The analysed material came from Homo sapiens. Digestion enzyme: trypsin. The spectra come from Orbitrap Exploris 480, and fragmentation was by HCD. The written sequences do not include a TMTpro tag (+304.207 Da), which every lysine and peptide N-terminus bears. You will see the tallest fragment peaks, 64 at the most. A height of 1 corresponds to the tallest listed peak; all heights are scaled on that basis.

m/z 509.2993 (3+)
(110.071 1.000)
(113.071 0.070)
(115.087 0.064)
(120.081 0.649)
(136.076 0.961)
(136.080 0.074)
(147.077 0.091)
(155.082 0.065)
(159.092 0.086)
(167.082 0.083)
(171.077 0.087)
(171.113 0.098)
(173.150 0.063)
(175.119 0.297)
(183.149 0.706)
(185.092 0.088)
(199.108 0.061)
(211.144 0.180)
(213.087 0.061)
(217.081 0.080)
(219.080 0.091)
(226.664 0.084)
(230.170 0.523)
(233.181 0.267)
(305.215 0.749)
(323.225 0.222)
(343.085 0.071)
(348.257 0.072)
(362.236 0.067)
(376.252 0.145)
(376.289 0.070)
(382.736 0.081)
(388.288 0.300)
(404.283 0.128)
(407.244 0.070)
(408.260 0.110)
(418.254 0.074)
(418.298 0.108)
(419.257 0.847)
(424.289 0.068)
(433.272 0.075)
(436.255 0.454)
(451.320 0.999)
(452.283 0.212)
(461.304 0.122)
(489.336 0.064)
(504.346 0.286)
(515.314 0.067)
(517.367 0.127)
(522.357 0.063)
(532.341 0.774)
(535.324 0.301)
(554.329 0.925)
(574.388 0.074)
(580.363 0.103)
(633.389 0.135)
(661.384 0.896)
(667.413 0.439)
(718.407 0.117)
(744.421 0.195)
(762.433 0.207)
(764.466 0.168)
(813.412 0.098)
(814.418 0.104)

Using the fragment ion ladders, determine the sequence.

Neutral precursor mass: 1524.876 Da, from m/z 509.2993 at charge 3+.

y ladder, starting at 19.018 for water plus a proton, read from the C-terminus:
y1 451.320: +432.302 = K(+304.21)
y2 554.329: +103.009 = C
y3 667.413: +113.084 = L/I
y4 764.466: +97.053 = P
The gap from the last y ion to the whole peptide (MH+) is 761.42, which corresponds to an unassigned stretch

Here is the b series, read from the N-terminus and starting from a proton (1.007):
b1 419.257: +418.250 = N with the terminal +304.21
b2 532.341: +113.084 = L/I
b3 661.384: +129.043 = E
b4 762.433: +101.049 = T

The peptide NLETPLCK is the match, with a theoretical mass of 1524.883 Da. The steps do not tell L from I, so the letters chosen there are not shown by the ladders.

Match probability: 0.99
Peak assignments: [(451.320, "y1"), (554.329, "y2"), (667.413, "y3"), (764.466, "y4"), (382.736, "y4^2"), (419.257, "b1"), (532.341, "b2"), (661.384, "b3"), (762.433, "b4"), (515.314, "b2-NH3"), (744.421, "b4-H2O"), (504.346, "a2"), (633.389, "a3"), (305.215, "cleaved tag")]